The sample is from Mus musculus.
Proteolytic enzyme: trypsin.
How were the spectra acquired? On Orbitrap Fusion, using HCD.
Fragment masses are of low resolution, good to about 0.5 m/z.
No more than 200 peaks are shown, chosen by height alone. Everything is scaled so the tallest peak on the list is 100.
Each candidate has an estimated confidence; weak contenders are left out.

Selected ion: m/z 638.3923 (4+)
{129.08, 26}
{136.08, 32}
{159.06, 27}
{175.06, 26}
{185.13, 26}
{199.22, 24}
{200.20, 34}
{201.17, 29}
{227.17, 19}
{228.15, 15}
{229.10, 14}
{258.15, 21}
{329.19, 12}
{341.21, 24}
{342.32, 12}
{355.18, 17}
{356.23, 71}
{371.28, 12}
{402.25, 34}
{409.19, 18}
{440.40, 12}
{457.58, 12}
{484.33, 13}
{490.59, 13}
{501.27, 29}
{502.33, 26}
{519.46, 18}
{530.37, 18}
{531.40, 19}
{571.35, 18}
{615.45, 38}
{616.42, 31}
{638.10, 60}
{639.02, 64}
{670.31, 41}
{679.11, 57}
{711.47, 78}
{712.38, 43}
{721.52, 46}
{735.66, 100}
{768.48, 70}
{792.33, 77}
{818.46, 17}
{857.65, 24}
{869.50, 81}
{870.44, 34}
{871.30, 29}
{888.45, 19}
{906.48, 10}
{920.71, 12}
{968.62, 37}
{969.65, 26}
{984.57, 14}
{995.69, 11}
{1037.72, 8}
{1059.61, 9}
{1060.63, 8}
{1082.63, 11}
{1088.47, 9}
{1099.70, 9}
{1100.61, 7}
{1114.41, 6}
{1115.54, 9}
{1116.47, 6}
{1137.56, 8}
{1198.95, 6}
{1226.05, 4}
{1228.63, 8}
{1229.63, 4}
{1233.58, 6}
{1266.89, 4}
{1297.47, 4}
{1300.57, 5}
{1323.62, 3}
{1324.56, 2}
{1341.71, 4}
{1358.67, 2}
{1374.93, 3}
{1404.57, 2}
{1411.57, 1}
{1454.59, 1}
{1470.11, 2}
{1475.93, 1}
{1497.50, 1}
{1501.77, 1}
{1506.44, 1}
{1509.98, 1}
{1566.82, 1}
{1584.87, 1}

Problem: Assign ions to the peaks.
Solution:
  129.08 a1
  175.06 y1
  355.18 b3
  356.23 y6++
  402.25 y3
  484.33 b4-H2O or y4-NH3
  490.59 b13+++
  501.27 y4
  615.45 b5
  679.11 b12++
  711.47 y6
  712.38 y6 iso1
  735.66 b13++
  768.48 y7
  792.33 b14++
  869.50 y8
  870.44 y8 iso1
  920.71 b17++
  968.62 y9
  969.65 y9 iso1
  984.57 b8
  1082.63 b9-NH3
  1099.70 b9
  1100.61 b9 iso1

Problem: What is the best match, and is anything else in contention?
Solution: RVVFLKQLDSGLLLVTGPLVINR [0.99]

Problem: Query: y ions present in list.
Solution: y1, y3, y4, y6, y7, y8 and y9.

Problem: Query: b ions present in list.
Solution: b3, b5, b8, b9, b12, b13, b14 and b17.

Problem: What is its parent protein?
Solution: Large ribosomal subunit protein eL6 (Rpl6, P47911), residues 169 to 191.